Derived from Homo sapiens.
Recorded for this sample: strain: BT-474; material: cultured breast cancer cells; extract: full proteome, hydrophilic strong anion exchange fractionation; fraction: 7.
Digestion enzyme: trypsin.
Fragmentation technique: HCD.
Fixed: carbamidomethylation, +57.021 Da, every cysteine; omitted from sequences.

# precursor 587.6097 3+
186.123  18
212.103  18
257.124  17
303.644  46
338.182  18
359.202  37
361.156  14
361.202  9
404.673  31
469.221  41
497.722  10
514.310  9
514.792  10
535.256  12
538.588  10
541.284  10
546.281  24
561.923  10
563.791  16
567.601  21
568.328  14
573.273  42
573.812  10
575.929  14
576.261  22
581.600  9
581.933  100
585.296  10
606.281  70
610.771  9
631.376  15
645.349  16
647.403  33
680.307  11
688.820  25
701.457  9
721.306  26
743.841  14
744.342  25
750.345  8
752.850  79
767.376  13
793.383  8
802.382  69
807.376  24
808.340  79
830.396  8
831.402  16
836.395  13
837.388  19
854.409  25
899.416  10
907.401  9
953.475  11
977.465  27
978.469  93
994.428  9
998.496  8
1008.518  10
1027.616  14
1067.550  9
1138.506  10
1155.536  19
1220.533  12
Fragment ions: b2 (257.12); y4^2 (303.64); y2 (338.18); y5^2 (361.16); y6^2 (404.67); y3 (469.22); y8^2 (497.72); y13^3 (535.26); b4 (541.28); p-H2O^3 (581.60); p-NH3^3 (581.93); y4 (606.28); y10^2 (610.77); y11-NH3^2 (680.31); y11^2 (688.82); y5 (721.31); y12-H2O^2 (743.84); y12-NH3^2 (744.34); b6-NH3 (750.35); y12^2 (752.85); b6 (767.38); y13-H2O^2 (793.38); y13^2 (802.38); y6 (808.34); b7-H2O (836.40); b7-NH3 (837.39); b7 (854.41); y7 (907.40); b8 (953.48); b10-NH3 (1138.51); b10 (1155.54); y10 (1220.53)
Top candidate: [+43.0058]-NVQRPESVSDHMYR, probability 0.99
PTMs: carbamylation on the N-terminus
Chemical formula: C72H113N25O25S
Calculated mass: 1759.8060 Da
Backbone bonds with an ion: 11 of 13
Taxon: Homo sapiens
Measured neutral mass: 1759.807 Da